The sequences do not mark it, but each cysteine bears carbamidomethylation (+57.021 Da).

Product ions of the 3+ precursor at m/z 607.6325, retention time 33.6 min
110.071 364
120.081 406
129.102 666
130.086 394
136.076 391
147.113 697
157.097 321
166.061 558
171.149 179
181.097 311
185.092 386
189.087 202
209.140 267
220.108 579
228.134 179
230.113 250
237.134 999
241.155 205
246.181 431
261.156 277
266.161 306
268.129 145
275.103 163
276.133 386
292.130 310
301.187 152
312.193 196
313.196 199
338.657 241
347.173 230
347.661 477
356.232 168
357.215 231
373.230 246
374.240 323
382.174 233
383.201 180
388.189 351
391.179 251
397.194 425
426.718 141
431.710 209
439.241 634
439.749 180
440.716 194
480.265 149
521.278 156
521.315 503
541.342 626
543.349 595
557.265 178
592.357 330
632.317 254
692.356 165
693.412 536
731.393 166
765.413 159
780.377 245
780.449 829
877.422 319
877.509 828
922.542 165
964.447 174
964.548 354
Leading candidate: VHKDETM[Oxidation]SPSTAFQVK
Probability correct: 99%
Also possible: none found
Modified residues: oxidation on M7 | Error: -1.0 ppm | Explained intensity: 31% | Cleavages seen: 6 of 15 | Observed mass: 1819.876 Da
Marked peaks: 110.071: immonium H | 120.081: immonium F | 129.102: y1-H2O | 130.086: y1-NH3 | 147.113: y1 | 209.140: a2 | 237.134: b2 | 246.181: y2 | 261.156: y4++ | 347.173: internal-AFQ | 356.232: y3-H2O | 357.215: y3-NH3 | 374.240: y3 | 439.241: y8++ | 521.315: y4

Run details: The sample originates from Homo sapiens. Conditions of this sample: clinical group: histologically normal; time: adult; material: frontal cortex; extract: basic reversed-phase peptide fractionation; method: basic reversed-phase fractionation, LTQ Orbitrap Elite; fraction: 19. Peptide fragmentation: HCD.